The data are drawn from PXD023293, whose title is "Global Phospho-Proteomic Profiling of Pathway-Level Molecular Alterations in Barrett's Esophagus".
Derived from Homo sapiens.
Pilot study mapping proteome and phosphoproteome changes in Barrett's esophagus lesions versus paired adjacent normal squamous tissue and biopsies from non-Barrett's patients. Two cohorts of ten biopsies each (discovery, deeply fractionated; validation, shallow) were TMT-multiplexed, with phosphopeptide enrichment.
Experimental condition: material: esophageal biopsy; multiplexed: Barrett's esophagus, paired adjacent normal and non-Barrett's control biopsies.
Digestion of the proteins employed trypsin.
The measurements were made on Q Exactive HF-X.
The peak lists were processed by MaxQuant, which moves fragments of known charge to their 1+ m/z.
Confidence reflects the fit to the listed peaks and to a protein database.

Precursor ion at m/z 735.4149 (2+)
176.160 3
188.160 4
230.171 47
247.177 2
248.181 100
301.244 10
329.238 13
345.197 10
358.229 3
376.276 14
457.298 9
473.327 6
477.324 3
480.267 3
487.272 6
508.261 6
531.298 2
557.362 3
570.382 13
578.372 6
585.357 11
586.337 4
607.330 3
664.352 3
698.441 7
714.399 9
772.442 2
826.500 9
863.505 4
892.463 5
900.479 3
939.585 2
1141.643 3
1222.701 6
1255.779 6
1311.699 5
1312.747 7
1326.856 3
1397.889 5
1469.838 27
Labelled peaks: {"230.171": "whole tag", "345.197": "b_1", "376.276": "y_1", "477.324": "y_2", "480.267": "a_2", "508.261": "b_2", "578.372": "y_3", "607.330": "b_3", "664.352": "b_4", "863.505": "y_6", "892.463": "b_6"}
Possible peptides:
  [TMT6plex]-DYVGLDTTK[TMT6plex], good, 90%
PTMs: a TMT 6/10/11-plex tag on the N-terminus and a TMT 6/10/11-plex tag on K9
Molecular formula: C60[13C]8H110N12[15N]2O21
Calculated monoisotopic mass: 1468.8179 Da
Mass error: -1.8 ppm
From protein: Hydroxyacyl-coenzyme A dehydrogenase, mitochondrial (HADH, Q16836)
Residues: 263-271
Protein's organism: Homo sapiens
Neutral mass: 1468.815 Da
Order taken from the database: L5-D6